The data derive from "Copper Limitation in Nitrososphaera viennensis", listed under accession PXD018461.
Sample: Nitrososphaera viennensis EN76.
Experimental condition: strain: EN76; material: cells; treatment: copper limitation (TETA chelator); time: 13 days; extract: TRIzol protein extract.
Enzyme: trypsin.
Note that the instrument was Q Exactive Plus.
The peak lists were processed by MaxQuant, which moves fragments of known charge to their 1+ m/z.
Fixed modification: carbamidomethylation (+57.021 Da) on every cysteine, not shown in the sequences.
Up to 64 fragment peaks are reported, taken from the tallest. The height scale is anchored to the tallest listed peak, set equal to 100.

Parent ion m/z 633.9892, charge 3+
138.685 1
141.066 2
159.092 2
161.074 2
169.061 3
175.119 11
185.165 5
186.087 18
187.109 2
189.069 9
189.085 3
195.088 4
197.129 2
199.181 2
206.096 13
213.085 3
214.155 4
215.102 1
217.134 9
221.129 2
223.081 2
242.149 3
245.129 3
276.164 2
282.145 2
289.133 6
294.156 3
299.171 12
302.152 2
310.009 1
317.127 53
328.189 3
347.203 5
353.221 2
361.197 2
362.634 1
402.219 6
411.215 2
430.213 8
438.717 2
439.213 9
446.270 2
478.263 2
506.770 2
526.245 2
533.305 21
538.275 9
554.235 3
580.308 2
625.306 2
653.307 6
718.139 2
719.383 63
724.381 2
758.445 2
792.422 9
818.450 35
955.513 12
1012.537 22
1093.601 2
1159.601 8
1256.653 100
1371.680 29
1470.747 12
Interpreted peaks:
- 159.09: imm. W
- 161.07: a2
- 175.12: y1
- 186.09: internal GQ
- 187.11: internal SV
- 189.07: b2
- 195.09: internal GH
- 213.09: internal DP
- 214.16: internal QL-28
- 215.10: internal VD
- 217.13: internal PF-28
- 242.15: internal QL
- 245.13: internal PF
- 276.16: y2
- 289.13: a3
- 294.16: internal GHV
- 299.17: internal GQL
- 302.15: internal PFG
- 317.13: b3
- 328.19: internal LVD
- 347.20: y3
- 402.22: a4
- 430.21: b4
- 446.27: y4
- 478.26: y8^2+
- 506.77: y9^2+
- 533.31: y5
- 538.28: internal PFGHV
- 580.31: y10^2+
- 719.38: y6
- 792.42: y14^2+
- 818.45: y7
- 955.51: y8
- 1012.54: y9
- 1159.60: y10
- 1256.65: y11
- 1371.68: y12
- 1470.75: y13
Matches:
#1 MGQLVDPFGHVWSVATR (99%)
Formula: C86H130N24O23S
Calculated mass: 1898.9461 Da
Precursor mass error: -0.2 ppm
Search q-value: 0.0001
Source protein: Putative glyoxalase/bleomycin resistance protein/dioxygenase (NVIE_025150, A0A060HJQ9)
Taxon: Nitrososphaera viennensis